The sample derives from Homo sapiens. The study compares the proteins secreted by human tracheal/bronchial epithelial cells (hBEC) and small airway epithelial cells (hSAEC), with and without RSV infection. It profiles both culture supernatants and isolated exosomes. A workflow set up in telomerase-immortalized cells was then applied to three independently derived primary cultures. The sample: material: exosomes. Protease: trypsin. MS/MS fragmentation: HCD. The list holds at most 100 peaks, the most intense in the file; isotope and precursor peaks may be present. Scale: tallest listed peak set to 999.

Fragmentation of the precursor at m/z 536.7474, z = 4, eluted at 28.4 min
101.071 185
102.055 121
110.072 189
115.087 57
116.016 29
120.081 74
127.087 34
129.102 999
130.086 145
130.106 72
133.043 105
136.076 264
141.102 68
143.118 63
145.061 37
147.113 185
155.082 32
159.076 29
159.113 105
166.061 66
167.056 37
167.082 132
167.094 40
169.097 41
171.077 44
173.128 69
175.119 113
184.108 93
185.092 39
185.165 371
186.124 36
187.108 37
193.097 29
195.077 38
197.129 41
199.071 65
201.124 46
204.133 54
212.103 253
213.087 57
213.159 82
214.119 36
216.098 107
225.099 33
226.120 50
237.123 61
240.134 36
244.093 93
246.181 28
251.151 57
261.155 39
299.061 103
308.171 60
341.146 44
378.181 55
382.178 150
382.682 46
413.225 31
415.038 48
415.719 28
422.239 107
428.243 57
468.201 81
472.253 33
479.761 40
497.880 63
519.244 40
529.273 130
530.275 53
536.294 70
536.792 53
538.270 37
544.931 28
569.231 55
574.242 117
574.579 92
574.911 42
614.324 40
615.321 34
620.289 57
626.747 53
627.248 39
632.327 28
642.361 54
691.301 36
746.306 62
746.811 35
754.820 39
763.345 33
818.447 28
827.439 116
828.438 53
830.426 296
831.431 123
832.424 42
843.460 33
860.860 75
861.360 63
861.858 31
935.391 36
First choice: LVPNPDQKDSDGDGRGDAC(cam)K
ID confidence: 0.99
Other possibilities: nothing close
Formula: C85H138N28O35S | Calculated mass: 2142.9600 Da | Error: +0.2 ppm | Matched intensity: 42% | Bonds covered: 9 of 19 | Protein match: Thrombospondin-1 (THBS1, P07996) | Taxon: Homo sapiens | Measured neutral mass: 2142.960 Da | Order not fixed by the main ion series: L1-V2, P3-N4, P5-D6, Q7-K8, S10-D11, G12-D13, G14-D17, A18-C19
Ions assigned: imm Q = 101.071, y1-H2O = 129.102, y1-NH3 = 130.086, y1-H2O M+1 = 130.106, imm C(cam) = 133.043, y1 = 147.113, a2 = 185.165, b2 = 213.159, internal GDA = 244.093, internal PDQ = 341.146, y3 = 378.181, y7^2 = 382.178, y7^2 M+1 = 382.682, y9^2 = 468.201, y11^2 = 569.231, y16^3 = 574.242, y16^3 M+1 = 574.579, y16^3 M+2 = 574.911, y12^2 = 626.747, y12^2 M+1 = 627.248, b13^2 = 691.301, y14-NH3^2 = 746.306, y14-NH3^2 M+1 = 746.811, y14^2 = 754.820, y7 = 763.345, y16^2 = 860.860, y16^2 M+1 = 861.360, y16^2 M+2 = 861.858, y9 = 935.391